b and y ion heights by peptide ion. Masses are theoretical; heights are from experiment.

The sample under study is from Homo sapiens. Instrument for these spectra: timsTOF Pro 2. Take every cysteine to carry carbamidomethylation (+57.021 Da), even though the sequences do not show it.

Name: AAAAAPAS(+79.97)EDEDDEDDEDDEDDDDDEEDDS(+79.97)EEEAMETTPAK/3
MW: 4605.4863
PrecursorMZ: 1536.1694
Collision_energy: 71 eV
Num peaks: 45
214.119 55 b3
218.150 23 y2
285.156 40 b4
315.203 100 y3
356.193 47 b5
416.250 47 y4
453.246 25 b6
517.298 48 y5
524.283 27 b7
646.341 68 y6
777.381 31 y7
820.324 28 b9
848.418 30 y8
881.324 28 y15++
935.351 11 b10
945.845 40 y16++
977.461 21 y9
1003.359 18 y17++
1060.872 18 y18++
1064.393 23 b11
1106.503 16 y10
1175.899 20 y20++
1179.420 14 b12
1233.413 16 y21++
1235.546 22 y11
1294.447 12 b13
1355.448 18 y23++
1402.544 8 y12
1412.961 16 y24++
1423.490 3 b14
1477.482 31 y25++
1517.571 13 y13
1534.996 24 y26++
1538.517 19 b15
1592.509 7 y27++
1632.598 10 y14
1653.544 16 b16
1714.544 18 y29++
1761.641 4 y15
1772.057 11 y30++
1782.586 11 b17
1836.579 10 y31++
1890.683 6 y16
1894.092 10 y32++
1897.613 8 b18

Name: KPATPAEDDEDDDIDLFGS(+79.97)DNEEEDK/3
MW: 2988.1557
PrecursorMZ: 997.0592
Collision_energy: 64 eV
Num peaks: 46
226.155 26 b2
262.140 15 y2
297.192 21 b3
391.182 13 y3
398.240 65 b4
463.217 47 b9++
495.293 19 b5
520.225 71 y4
566.330 17 b6
585.251 17 b11++
625.216 29 y10++
642.765 37 b12++
649.268 19 y5
681.758 26 y11++
695.372 25 b7
700.278 25 b13++
739.272 8 y12++
756.820 30 b14++
763.310 14 y6
795.814 17 y13++
810.399 17 b8
814.334 35 b15++
870.876 30 b16++
878.337 19 y7
925.426 13 b9
944.410 36 b17++
972.921 19 b18++
1045.336 18 y8
1054.469 20 b10
1102.357 100 y9
1113.934 28 b20++
1169.496 26 b11
1212.424 7 y20++
1235.476 23 b22++
1249.426 49 y10
1284.523 4 b12
1362.510 29 y11
1364.519 21 b24++
1382.511 14 y24++
1399.550 21 b13
1477.537 25 y12
1512.634 16 b14
1590.621 16 y13
1627.661 20 b15
1740.745 17 b16
1887.813 9 b17

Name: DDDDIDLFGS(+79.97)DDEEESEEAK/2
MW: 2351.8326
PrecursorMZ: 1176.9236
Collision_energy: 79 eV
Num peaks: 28
218.150 29 y2
231.061 31 b2
346.088 100 b3
347.193 27 y3
461.115 69 b4
476.235 28 y4
563.267 36 y5
574.199 42 b5
689.226 39 b6
692.310 24 y6
802.310 31 b7
821.352 21 y7
949.379 20 b8
950.395 19 y8
1006.400 25 b9
1065.422 13 y9
1180.449 21 y10
1288.425 4 b11
1347.447 9 y11
1403.452 8 b12
1404.469 58 y12
1532.495 11 b13
1551.537 20 y13
1661.537 7 b14
1664.621 16 y14
1779.648 12 y15
1790.580 20 b15
1877.612 3 b16

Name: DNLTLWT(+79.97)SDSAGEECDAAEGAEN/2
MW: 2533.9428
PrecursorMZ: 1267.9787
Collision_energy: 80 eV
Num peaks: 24
230.077 98 b2
262.103 63 y2
333.140 45 y3
343.161 53 b3
390.162 100 y4
444.209 70 b4
519.205 51 y5
557.293 64 b5
590.242 61 y6
661.279 38 y7
743.372 75 b6
776.306 10 y8
936.336 54 y9
1065.379 46 y10
1194.422 38 y11
1251.443 46 y12
1284.514 25 b11
1322.480 43 y13
1470.578 36 b13
1599.621 10 b14
1759.652 17 b15
1792.585 75 y17
1945.716 44 b17
1978.664 8 y18